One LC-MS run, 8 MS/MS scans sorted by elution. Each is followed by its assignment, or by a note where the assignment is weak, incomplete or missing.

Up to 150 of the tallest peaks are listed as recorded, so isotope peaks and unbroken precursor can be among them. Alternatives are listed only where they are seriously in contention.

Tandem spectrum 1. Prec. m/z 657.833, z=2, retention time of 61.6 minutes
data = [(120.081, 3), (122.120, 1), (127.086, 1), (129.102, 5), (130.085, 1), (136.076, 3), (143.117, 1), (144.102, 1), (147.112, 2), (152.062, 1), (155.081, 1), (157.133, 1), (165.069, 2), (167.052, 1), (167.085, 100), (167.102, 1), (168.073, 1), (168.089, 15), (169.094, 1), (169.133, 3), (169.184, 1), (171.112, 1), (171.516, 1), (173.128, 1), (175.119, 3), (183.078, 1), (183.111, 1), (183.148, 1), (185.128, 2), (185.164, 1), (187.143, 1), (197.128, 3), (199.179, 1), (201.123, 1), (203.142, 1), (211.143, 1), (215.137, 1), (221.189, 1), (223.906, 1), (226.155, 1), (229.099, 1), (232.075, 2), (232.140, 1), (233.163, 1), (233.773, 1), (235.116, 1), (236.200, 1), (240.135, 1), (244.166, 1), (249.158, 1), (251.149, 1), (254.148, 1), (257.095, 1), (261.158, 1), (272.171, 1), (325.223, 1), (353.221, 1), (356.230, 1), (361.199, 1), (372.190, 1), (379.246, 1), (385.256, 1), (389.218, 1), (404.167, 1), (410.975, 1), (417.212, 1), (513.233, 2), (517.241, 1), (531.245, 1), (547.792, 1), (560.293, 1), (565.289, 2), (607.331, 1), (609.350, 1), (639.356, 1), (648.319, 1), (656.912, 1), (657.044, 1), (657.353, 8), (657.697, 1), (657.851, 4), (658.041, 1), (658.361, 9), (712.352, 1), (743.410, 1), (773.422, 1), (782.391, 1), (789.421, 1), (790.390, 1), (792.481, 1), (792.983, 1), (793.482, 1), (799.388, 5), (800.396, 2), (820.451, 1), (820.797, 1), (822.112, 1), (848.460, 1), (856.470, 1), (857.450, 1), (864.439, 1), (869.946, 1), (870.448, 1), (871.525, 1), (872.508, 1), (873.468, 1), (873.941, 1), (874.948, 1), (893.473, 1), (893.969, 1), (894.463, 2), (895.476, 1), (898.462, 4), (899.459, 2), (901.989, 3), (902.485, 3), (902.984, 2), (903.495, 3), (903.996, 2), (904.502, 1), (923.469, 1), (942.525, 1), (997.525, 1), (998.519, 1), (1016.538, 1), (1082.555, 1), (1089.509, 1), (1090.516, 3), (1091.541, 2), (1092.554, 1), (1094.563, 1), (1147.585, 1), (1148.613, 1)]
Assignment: YGPVVSFWFGR (0.90)
What each peak is: 120.08 imm(F); 136.08 imm(Y); 175.12 y(1); 232.14 y(2); 361.20 y(3)-H2O; 389.22 a(4); 417.21 b(4); 547.79 y(9)++; 565.29 y(4); 712.35 y(5); 799.39 y(6); 800.40 y(6) isotope; 898.46 y(7); 899.46 y(7) isotope; 997.53 y(8)

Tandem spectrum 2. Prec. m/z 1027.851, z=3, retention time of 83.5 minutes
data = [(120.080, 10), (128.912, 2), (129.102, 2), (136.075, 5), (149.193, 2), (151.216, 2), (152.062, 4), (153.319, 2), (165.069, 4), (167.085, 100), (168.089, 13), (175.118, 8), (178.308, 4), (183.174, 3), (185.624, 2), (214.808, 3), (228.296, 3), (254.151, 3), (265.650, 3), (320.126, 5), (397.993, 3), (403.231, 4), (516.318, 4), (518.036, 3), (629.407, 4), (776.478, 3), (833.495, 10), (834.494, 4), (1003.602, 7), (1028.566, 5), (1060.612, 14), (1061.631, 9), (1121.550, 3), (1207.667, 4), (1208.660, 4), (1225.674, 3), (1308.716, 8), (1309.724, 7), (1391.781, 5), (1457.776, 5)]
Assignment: VNGQYIM(ox)EGLASSFLFTM(ox)GGLGFIILDR (0.90)
What each peak is: 120.08 imm(F); 136.08 imm(Y); 175.12 y(1); 403.23 y(3); 516.32 y(4); 629.41 y(5); 776.48 y(6); 833.50 y(7); 834.49 y(7) isotope; 1003.60 y(9); 1060.61 y(10); 1121.55 b(10); 1207.67 y(11); 1208.66 y(11) isotope; 1308.72 y(12); 1309.72 y(12) isotope; 1391.78 y(13)-CH4SO

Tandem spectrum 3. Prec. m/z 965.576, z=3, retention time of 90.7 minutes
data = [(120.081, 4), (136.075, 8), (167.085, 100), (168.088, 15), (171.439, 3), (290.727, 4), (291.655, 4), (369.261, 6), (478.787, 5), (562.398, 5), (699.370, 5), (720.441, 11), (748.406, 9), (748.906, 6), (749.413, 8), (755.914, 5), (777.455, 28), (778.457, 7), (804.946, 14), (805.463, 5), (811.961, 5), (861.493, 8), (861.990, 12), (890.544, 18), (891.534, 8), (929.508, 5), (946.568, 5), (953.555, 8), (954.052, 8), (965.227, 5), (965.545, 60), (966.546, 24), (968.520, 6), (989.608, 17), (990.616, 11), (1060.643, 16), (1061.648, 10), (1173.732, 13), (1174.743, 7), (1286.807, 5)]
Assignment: VIRPPNYAGPLM(ox)LGLLLAVIGGLVYLR (0.90)
What each peak is: 136.08 imm(Y); 369.26 b(3); 720.44 y(6); 748.41 b(14)++; 748.91 b(14)++ isotope; 749.41 b(14)++ 2nd isotope; 777.46 y(7); 778.46 y(7) isotope; 804.95 b(15)++; 861.49 b(16)++; 861.99 b(16)++ isotope; 890.54 y(8); 953.56 b(18)++; 954.05 b(18)++ isotope; 968.52 b(9); 989.61 y(9); 990.62 y(9) isotope; 1060.64 y(10); 1061.65 y(10) isotope; 1173.73 y(11); 1174.74 y(11) isotope; 1286.81 y(12)

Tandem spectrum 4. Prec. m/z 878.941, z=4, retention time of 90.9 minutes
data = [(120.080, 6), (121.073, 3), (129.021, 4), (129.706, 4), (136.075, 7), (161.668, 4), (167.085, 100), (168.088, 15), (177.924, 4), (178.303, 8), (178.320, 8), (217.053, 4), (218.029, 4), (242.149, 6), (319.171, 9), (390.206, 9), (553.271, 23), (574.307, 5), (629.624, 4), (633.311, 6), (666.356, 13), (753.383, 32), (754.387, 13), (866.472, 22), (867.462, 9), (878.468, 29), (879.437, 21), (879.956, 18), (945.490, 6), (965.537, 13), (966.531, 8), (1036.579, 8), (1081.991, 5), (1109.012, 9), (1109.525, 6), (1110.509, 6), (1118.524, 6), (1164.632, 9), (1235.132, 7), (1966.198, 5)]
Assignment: EKM(ox)TQIM(ox)FEAFNTPAMYVAIQAVLSLYASGR (0.35); alternatively EKMTQIM(ox)FEAFNTPAM(ox)YVAIQAVLSLYASGR (0.30); alternatively EKM(ox)TQIMFEAFNTPAM(ox)YVAIQAVLSLYASGR (0.20)
Too few site-determining ions to place the modification firmly.
What each peak is for the first candidate: 120.08 imm(F); 136.08 imm(Y); 242.15 QI internal; 319.17 y(3); 390.21 y(4); 553.27 y(5); 574.31 y(11)-NH3++; 666.36 y(6); 753.38 y(7); 754.39 y(7) isotope; 866.47 y(8); 965.54 y(9); 1036.58 y(10); 1118.52 b(19)++; 1164.63 y(11)

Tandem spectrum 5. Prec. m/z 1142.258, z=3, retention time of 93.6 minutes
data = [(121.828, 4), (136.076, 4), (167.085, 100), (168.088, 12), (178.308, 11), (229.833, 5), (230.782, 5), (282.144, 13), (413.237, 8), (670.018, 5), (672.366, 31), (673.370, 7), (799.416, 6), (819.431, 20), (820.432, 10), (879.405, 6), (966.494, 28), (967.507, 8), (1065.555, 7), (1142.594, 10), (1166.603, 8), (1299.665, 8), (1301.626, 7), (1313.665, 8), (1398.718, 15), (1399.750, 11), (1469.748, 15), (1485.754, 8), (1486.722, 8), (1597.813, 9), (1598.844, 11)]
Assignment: (ac)-ASVLSYESLVHAVAGAVGSVTAM(ox)TVFFPLDTAR (0.90)
What each peak is: 136.08 imm(Y); 282.14 b(3)-H2O; 413.24 b(4); 672.37 y(6); 673.37 y(6) isotope; 799.42 b(16)++; 819.43 y(7); 820.43 y(7) isotope; 879.41 b(8); 966.49 y(8); 1065.56 y(9); 1166.60 y(10); 1299.67 b(12); 1313.67 y(11); 1398.72 b(13); 1469.75 b(14); 1485.75 y(13); 1597.81 b(16)

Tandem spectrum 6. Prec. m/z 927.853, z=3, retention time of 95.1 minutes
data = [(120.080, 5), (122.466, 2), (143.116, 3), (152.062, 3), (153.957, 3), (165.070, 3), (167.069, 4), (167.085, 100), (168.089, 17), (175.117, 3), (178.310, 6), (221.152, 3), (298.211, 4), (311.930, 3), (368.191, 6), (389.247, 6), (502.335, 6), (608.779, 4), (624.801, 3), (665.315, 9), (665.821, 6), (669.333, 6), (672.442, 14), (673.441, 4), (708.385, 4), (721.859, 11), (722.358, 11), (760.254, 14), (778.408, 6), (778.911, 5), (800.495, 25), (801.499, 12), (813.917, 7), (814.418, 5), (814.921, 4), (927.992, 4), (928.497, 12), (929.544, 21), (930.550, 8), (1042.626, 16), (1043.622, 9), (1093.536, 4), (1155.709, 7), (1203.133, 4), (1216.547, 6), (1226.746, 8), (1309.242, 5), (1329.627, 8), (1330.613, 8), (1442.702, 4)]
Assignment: NGPVAMVGSAAM(ox)GGILLALIEGAGILLTR (0.85); alternatively NGPVAM(ox)VGSAAMGGILLALIEGAGILLTR (0.10)
Too few site-determining ions to place the modification firmly.
What each peak is for the first candidate: 175.12 y(1); 298.21 LLA internal; 368.19 b(4); 389.25 y(3); 502.34 y(4); 669.33 b(7); 672.44 y(6); 673.44 y(6) isotope; 800.50 y(8); 801.50 y(8) isotope; 929.54 y(9); 930.55 y(9) isotope; 1042.63 y(10); 1043.62 y(10) isotope; 1155.71 y(11); 1216.55 b(14); 1226.75 y(12); 1329.63 b(15); 1442.70 b(16)

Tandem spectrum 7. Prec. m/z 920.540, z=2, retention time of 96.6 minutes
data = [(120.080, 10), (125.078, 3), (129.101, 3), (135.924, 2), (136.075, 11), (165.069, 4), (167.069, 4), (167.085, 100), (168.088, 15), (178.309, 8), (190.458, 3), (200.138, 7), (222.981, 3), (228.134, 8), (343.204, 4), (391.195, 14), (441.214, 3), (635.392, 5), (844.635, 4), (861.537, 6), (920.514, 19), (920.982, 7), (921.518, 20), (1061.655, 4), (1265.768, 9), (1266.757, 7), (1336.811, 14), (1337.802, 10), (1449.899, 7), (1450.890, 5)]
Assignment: NLYIAGFSLLLSFLLR (0.90)
What each peak is: 120.08 imm(F); 136.08 imm(Y); 200.14 a(2); 228.13 b(2); 391.20 b(3); 635.39 y(5); 1061.66 y(9); 1265.77 y(11); 1336.81 y(12); 1449.90 y(13); 1450.89 y(13) isotope

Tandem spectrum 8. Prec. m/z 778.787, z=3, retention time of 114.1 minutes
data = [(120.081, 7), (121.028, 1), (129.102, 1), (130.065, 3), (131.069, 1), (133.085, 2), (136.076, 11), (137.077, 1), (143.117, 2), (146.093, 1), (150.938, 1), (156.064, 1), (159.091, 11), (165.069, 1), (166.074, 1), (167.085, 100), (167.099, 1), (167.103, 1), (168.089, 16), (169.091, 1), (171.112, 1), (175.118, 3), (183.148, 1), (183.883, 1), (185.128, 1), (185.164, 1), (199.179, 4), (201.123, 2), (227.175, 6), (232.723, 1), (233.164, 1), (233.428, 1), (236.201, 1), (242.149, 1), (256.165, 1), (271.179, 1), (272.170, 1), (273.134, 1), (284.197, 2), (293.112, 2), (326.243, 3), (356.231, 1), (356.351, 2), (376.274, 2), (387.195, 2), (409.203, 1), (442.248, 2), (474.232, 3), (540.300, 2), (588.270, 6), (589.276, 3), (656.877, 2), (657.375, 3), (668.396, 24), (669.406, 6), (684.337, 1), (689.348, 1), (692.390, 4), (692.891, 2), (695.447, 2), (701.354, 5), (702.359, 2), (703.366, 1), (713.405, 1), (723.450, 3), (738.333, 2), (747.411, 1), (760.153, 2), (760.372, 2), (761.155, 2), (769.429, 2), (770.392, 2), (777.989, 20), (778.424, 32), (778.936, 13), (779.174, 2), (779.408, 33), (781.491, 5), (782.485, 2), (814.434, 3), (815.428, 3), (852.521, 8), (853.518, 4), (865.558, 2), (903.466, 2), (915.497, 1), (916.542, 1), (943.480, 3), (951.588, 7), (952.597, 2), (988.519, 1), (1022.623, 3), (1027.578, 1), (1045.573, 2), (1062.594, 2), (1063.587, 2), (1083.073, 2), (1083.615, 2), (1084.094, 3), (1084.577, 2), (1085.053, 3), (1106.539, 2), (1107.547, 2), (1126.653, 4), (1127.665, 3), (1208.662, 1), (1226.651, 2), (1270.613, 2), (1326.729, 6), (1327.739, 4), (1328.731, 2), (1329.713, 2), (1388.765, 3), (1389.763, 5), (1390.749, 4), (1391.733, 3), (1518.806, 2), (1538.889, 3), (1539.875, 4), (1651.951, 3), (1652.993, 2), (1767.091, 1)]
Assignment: ILVAGGIAGIFNWAVAIPPDVLK (0.90)
What each peak is: 120.08 imm(F); 129.10 y(1)-H2O; 159.09 imm(W); 199.18 a(2); 227.18 b(2); 242.15 GIA internal; 284.20 LVA internal; 326.24 b(3); 668.40 y(6); 669.41 y(6) isotope; 695.45 b(8); 781.49 y(7); 852.52 y(8); 853.52 y(8) isotope; 865.56 b(10); 951.59 y(9); 952.60 y(9) isotope; 1022.62 y(10); 1126.65 b(12); 1127.67 b(12) isotope

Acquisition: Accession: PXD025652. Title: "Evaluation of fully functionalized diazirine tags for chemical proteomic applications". The material is from Homo sapiens. Proteolytic enzyme: trypsin. Instrument: Orbitrap Fusion Lumos, HCD.